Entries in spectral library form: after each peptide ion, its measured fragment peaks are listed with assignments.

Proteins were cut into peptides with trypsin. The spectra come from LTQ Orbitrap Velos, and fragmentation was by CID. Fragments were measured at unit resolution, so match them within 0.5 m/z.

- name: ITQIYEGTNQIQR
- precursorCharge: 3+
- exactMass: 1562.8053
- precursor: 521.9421
(157.07, 85) = y1-18; (175.08, 62) = y1; (185.05, 129); (215.06, 64) = b2; (256.16, 63); (303.26, 102) = y2; (329.78, 77) = y5(2+); (343.22, 51) = b3;
(360.19, 133); (371.20, 132) = y6-18(2+); (408.64, 97) = y7(2+); (409.41, 51); (416.24, 148) = y3; (430.29, 194); (438.49, 47); (444.87, 132) = b8-18(2+);
(453.93, 50) = b8(2+); (456.28, 160) = b4; (473.44, 141) = y8(2+); (484.24, 364); (486.92, 75); (489.30, 376); (501.52, 78); (503.47, 51);
(504.44, 226); (505.30, 63); (510.35, 1000); (513.17, 322); (513.83, 211); (544.42, 63) = y4; (545.92, 167) = y9-18(2+); (555.13, 372) = y9(2+);
(560.36, 625); (561.41, 55); (574.92, 124) = b10(2+); (601.57, 55); (602.52, 181); (608.79, 47); (619.40, 109) = b5; (620.29, 57) = b5 isotope;
(625.73, 334); (631.49, 142) = b11(2+); (657.69, 163); (658.45, 135); (659.64, 66); (660.49, 49); (665.64, 279); (666.57, 631);
(667.48, 76); (673.42, 196); (675.58, 125) = y11(2+); (684.36, 107); (686.62, 54); (688.50, 59); (695.56, 100) = b12(2+); (717.14, 139);
(748.40, 110) = b6; (788.40, 309); (789.43, 50); (798.58, 47); (816.51, 62) = y7; (859.49, 871); (860.60, 128); (869.46, 47)
Estimated confidence: near certain

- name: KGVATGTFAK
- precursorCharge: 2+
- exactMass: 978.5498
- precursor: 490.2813
(209.07, 33); (218.18, 22) = y2; (226.19, 81); (244.16, 28); (262.13, 40); (267.17, 22) = b3-18; (268.20, 24) = b3-17; (285.22, 18) = b3;
(344.07, 19); (356.23, 46) = b4; (359.04, 23); (362.20, 35); (365.20, 19) = y3; (373.11, 48); (381.89, 20); (389.26, 201);
(402.18, 21); (408.65, 30); (426.40, 25); (428.32, 26); (444.64, 19); (445.34, 34); (446.28, 38); (454.34, 25);
(455.28, 21); (457.32, 24) = b5; (458.19, 19); (460.14, 23); (463.82, 20); (466.37, 29) = y4; (468.12, 34); (468.95, 32);
(469.85, 18); (472.41, 282); (473.30, 86); (474.85, 18); (478.24, 23); (479.04, 30); (481.53, 1000) = prec-18(2+); (482.29, 269);
(523.37, 57) = y5; (592.69, 20); (593.50, 21); (597.46, 20) = b7-18; (608.45, 22); (615.50, 23) = b7; (624.38, 115) = y6; (625.45, 36) = y6 isotope;
(652.45, 26); (653.46, 18); (666.00, 24); (695.40, 181) = y7; (696.44, 50) = y7 isotope; (723.51, 25); (762.45, 59) = b8; (763.46, 22) = b8 isotope;
(794.46, 78) = y8; (795.45, 32) = y8 isotope; (815.50, 25) = b9-18; (816.41, 21); (833.51, 186) = b9; (834.48, 86); (851.50, 509) = y9; (852.54, 209) = y9 isotope
Estimated confidence: near certain

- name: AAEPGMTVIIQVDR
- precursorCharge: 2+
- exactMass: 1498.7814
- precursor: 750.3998
(389.21, 22) = y3; (468.26, 24); (470.30, 21); (486.22, 39); (487.23, 24); (488.22, 47); (506.24, 24); (517.36, 88) = y4;
(557.29, 52) = b6; (599.28, 25); (600.30, 40); (601.32, 55); (605.76, 69); (606.46, 18); (614.90, 1000) = y11(2+); (618.32, 48);
(619.32, 80); (627.39, 21); (628.37, 25); (629.39, 31); (630.39, 98) = y5; (658.40, 34) = b7; (659.53, 24); (661.43, 19);
(670.47, 26); (679.40, 115) = y12(2+); (682.49, 43); (688.49, 24); (706.45, 23); (714.53, 26); (721.25, 20); (723.22, 20);
(727.68, 24); (728.65, 29); (729.59, 24); (731.73, 48); (732.53, 89); (736.23, 21); (737.54, 23); (738.72, 33);
(739.46, 20) = b8-18; (740.67, 70); (741.52, 65); (743.49, 98) = y6; (842.51, 87) = y7; (870.40, 72) = b9; (871.45, 25) = b9 isotope; (876.60, 119);
(923.59, 30); (925.61, 41) = y8-18; (926.54, 27); (943.56, 132) = y8; (944.56, 20) = y8 isotope; (983.57, 64) = b10; (984.69, 20) = b10 isotope; (1000.33, 20);
(1042.72, 22); (1074.71, 25) = y9; (1111.76, 26) = b11; (1161.62, 25); (1210.63, 35); (1228.72, 161) = y11; (1229.68, 44) = y11 isotope; (1232.75, 26)
Estimated confidence: near certain

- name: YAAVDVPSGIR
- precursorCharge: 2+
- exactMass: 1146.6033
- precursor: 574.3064
(207.09, 89) = a2; (235.07, 169) = b2; (246.19, 43); (260.16, 28); (282.13, 51); (306.11, 209) = b3; (314.19, 32); (345.24, 54) = y3;
(357.23, 42); (377.25, 180) = a4; (385.29, 36); (402.30, 182); (403.33, 48); (405.24, 194) = b4; (410.29, 67); (427.24, 30);
(428.25, 73); (457.38, 75) = y9(2+); (473.97, 367); (474.97, 37); (501.33, 93); (502.27, 81); (520.30, 214) = b5; (521.35, 32) = b5 isotope;
(524.56, 41); (529.37, 693) = y5; (530.32, 93) = y5 isotope; (541.24, 62); (542.35, 28); (555.54, 115); (556.41, 71); (559.38, 69);
(564.75, 203); (565.45, 176) = prec-18(2+); (588.41, 177); (589.44, 50); (591.29, 47); (601.22, 45); (619.35, 312) = b6; (620.33, 49) = b6 isotope;
(628.44, 255) = y6; (629.43, 52) = y6 isotope; (646.43, 34); (719.45, 221); (720.47, 88); (727.42, 89); (728.61, 128); (729.53, 39);
(743.49, 1000) = y7; (744.49, 192) = y7 isotope; (745.49, 52); (790.52, 81); (791.53, 34); (842.55, 343) = y8; (843.53, 72) = y8 isotope; (847.49, 247);
(848.52, 102); (849.57, 30); (883.51, 28); (901.48, 33); (913.57, 415) = y9; (914.56, 106) = y9 isotope; (946.60, 142); (947.61, 75)
Estimated confidence: near certain

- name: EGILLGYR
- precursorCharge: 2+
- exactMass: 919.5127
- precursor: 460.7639
(175.16, 16); (187.08, 26) = b2; (199.13, 26); (227.18, 28); (254.17, 21); (282.13, 14); (286.14, 27); (300.13, 37) = b3;
(311.12, 12); (338.24, 48) = y2; (361.38, 13); (367.39, 136); (368.36, 13); (385.29, 18); (395.26, 1000) = y3; (396.26, 19) = y3 isotope;
(406.52, 11); (407.25, 14); (413.24, 31) = b4; (415.44, 11); (442.53, 32); (443.34, 33); (444.50, 14); (448.26, 26);
(451.07, 87); (451.84, 110) = prec-18(2+); (480.25, 62); (498.38, 14); (508.33, 737) = y4; (509.38, 20); (526.39, 68) = b5; (536.35, 76);
(549.41, 11); (551.58, 13); (565.48, 56) = b6-18; (570.76, 14); (576.14, 23); (583.49, 27) = b6; (617.87, 14); (621.48, 154) = y5;
(635.48, 104); (692.45, 107); (693.44, 60); (694.43, 28); (728.47, 21) = b7-18; (734.53, 115) = y6; (735.48, 11) = y6 isotope; (774.45, 16)
Estimated confidence: near certain